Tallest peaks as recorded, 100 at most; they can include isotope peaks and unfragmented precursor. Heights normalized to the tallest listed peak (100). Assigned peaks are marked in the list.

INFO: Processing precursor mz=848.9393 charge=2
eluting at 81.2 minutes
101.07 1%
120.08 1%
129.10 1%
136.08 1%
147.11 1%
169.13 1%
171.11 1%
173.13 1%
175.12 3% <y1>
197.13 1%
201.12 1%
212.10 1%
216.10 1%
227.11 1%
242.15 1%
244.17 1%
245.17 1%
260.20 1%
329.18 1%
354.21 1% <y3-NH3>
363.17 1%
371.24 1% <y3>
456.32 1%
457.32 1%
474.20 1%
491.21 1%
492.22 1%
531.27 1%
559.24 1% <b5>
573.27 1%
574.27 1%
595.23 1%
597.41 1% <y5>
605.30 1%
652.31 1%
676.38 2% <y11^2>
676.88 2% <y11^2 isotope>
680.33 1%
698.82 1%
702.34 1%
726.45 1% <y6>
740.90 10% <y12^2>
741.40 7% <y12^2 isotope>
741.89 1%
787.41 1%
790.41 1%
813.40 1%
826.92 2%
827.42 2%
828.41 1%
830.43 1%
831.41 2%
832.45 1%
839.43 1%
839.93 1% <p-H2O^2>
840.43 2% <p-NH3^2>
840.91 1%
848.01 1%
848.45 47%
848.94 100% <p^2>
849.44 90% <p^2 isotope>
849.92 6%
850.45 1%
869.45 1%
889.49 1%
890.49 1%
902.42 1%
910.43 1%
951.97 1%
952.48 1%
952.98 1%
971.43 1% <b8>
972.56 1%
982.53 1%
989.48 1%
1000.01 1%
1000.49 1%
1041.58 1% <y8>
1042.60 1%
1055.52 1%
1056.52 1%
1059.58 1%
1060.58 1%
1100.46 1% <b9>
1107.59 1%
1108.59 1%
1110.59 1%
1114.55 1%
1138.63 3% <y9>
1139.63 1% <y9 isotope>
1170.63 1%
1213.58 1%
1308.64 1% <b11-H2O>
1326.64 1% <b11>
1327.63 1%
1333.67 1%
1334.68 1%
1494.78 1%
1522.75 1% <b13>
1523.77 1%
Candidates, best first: {"TDEGRPWEEILPVR": "very strong"}
Mods: none; Calculated mass: 1695.8580 Da; Precursor error: +3.5 ppm; Share of listed intensity explained: 69%; Bonds covered: 8 of 13

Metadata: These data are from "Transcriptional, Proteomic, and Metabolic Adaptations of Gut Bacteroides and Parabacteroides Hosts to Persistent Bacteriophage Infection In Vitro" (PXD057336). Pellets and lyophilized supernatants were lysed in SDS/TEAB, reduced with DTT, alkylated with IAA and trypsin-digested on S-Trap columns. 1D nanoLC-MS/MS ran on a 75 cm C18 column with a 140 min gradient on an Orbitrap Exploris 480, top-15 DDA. Protein digestion was performed with trypsin. Run on Orbitrap Exploris 480, fragmented with HCD.